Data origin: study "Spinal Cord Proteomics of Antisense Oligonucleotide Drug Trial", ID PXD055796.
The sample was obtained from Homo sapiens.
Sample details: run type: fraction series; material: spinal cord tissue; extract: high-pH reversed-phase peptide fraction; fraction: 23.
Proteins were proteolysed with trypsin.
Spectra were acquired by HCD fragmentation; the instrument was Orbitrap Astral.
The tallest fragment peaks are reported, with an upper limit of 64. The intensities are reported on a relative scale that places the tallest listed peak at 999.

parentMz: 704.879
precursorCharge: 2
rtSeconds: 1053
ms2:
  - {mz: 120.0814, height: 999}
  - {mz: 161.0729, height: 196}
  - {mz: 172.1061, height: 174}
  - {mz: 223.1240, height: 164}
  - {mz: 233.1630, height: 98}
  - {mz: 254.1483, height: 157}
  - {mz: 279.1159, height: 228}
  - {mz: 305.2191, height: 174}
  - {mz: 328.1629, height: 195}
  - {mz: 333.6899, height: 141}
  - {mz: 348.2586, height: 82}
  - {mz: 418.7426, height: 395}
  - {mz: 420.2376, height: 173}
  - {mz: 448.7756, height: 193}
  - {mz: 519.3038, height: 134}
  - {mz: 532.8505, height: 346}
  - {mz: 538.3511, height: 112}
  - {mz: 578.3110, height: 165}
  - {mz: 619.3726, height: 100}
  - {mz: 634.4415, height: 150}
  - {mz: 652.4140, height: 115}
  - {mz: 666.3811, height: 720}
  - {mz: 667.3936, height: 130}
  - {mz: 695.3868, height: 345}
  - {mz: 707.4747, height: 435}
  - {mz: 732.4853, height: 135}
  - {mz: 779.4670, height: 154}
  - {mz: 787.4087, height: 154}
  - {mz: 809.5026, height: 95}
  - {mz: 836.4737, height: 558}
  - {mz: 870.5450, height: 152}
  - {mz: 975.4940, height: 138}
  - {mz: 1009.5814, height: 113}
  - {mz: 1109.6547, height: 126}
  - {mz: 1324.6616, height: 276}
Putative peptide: [TMTpro]-DVFLGMFLY (probable)
Modifications: a TMTpro tag on the N-terminus; Chemical formula: C63[13C]7H102N10[15N]2O16S; Matched intensity: 34%; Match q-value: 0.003; Source protein: Albumin (ALB, P02768); Measured neutral mass: 1407.743 Da; Specificity: one end was not made by the enzyme
Fragment assignments: 120.0814 imm F | 420.2376 b1 | 519.3038 b2 | 666.3811 b3 | 779.4670 b4 | 836.4737 b5